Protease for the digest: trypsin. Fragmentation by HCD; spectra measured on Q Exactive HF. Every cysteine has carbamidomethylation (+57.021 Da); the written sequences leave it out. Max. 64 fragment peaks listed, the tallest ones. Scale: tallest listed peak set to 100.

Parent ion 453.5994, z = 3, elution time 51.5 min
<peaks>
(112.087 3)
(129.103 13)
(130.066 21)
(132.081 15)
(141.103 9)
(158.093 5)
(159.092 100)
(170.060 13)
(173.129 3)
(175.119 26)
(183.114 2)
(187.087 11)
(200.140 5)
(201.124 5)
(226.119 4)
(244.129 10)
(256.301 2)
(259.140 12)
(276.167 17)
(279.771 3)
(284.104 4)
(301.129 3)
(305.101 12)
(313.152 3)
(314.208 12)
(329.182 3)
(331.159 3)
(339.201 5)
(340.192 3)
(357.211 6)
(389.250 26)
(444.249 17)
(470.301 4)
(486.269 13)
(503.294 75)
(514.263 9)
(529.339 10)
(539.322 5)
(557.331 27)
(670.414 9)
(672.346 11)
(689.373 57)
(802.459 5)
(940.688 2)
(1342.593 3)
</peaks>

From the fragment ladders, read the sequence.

Charge 3+ and m/z 453.5994 put the neutral mass of the precursor at 1357.776 Da.

y series (read from the C-terminus; start 19.018, water plus a proton):
y1 175.119: +156.101 = R
y2 276.167: +101.048 = T
y3 389.250: +113.083 = L/I
y4 503.294: +114.044 = N
y5 689.373: +186.079 = W
y6 802.459: +113.086 = L/I
The whole peptide (MH+) lies 556.32 above the last y ion, matching an unread stretch

b ladder from the N-terminus, baseline proton = 1.007:
b2 244.129: +243.122 = possibly D + K, or R + S
b3 331.159: +87.030 = S
b4 444.249: +113.090 = L/I
b5 557.331: +113.082 = L/I
b6 670.414: +113.083 = L/I

Sequence with mass gaps: <243.122>SLLLWNLTR. I and L are not distinguished.

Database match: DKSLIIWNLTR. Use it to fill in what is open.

- DK: calculated 243.122, observed 243.122
The peptide's calculated mass is 1357.772 Da.

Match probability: 0.99
Identified fragments: R-NH3 immonium = 112.087, y1-NH3 = 158.093, W immonium = 159.092, int. SL-CO = 173.129, y1 = 175.119, int. SL-H2O = 183.114, int. SL = 201.124, b2-H2O = 226.119, b2 = 244.129, y2-NH3 = 259.140, y2 = 276.167, int. WN = 301.129, b3-H2O = 313.152, int. SLI = 314.208, int. NLT = 329.182, b3 = 331.159, y3 = 389.250, b4 = 444.249, y4-NH3 = 486.269, y4 = 503.294, a5 = 529.339, b5-H2O = 539.322, b5 = 557.331, b6 = 670.414, y5-NH3 = 672.346, y5 = 689.373, y6 = 802.459